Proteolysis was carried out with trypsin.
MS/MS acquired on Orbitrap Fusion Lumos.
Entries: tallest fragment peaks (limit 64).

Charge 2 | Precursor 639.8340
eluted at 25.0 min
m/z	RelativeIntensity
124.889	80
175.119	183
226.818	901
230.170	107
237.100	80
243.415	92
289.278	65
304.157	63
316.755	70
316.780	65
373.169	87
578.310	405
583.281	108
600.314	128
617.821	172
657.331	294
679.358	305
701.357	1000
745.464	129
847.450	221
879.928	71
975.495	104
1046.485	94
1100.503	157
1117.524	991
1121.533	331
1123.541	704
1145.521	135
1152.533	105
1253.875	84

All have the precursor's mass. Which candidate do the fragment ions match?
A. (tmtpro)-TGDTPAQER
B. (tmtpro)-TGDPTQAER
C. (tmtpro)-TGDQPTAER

Option: A; peptide: (tmtpro)-TGDTPAQER. How many b and y ions does each candidate match? 8 for A, 5 for B and 5 for C.

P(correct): 0.99
Fragment assignments: 701.357 [y6]; 578.310 [b3]; 679.358 [b4]; 847.450 [b6]; 175.119 [y1]; 600.314 [y5]; 583.281 [y5-NH3]; 975.495 [b7]; 304.157 [y2]